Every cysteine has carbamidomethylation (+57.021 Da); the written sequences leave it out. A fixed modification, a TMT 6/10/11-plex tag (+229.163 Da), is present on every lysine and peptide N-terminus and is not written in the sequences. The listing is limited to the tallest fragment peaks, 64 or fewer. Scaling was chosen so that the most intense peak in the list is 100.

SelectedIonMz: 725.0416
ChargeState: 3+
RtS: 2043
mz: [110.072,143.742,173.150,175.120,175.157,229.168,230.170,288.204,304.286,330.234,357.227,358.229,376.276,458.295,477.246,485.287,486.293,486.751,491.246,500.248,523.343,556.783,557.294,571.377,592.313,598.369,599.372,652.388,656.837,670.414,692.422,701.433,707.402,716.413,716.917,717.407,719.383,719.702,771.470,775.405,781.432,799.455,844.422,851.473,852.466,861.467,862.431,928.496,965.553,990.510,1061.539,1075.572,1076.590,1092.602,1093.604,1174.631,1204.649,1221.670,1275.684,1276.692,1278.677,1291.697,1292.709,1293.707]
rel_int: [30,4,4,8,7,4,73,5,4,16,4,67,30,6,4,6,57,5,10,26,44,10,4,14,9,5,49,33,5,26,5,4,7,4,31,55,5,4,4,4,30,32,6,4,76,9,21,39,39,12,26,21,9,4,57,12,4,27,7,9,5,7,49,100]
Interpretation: LNCTGSHLAECQATLLR
Match probability: 99%
Theoretical neutral mass: 2172.0982 Da; Precursor error: +2.2 ppm; Matched intensity: 20%; Cleavages seen: 9 of 16; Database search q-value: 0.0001; Species: Rattus norvegicus; Measured neutral mass: 2172.103 Da
Labelled peaks:
- 175.120: y_1
- 288.204: y_2
- 701.433: y_6
- 861.467: y_7
- 990.510: y_8
- 1061.539: y_9
- 1174.631: y_10
- 775.405: b_5
- 862.431: b_6
- 500.248: b_7++
- 592.313: b_9++
- 656.837: b_10++
- 486.751: y_8-H2O++
- 844.422: b_6-H2O
- 491.246: b_7-H2O++
- 110.072: immonium H
- 230.170: cleaved tag
Probably co-isolated: QQIAEEFK (2+), giving y_1 376.276, b_2 486.293, y_2 523.343, b_3 599.372, y_3 652.388, b_4 670.414, y_4 781.432, b_5 799.455, y_5 852.466, b_6 928.496, y_6 965.553, b_7 1075.572

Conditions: Sample organism: Rattus norvegicus. Recorded for this sample: material: adenohypophysis; multiplexed conditions: negative control and GnRH (gonadorelin) treated. Protein digestion was performed with trypsin. Spectra were recorded on Q Exactive HF using HCD fragmentation.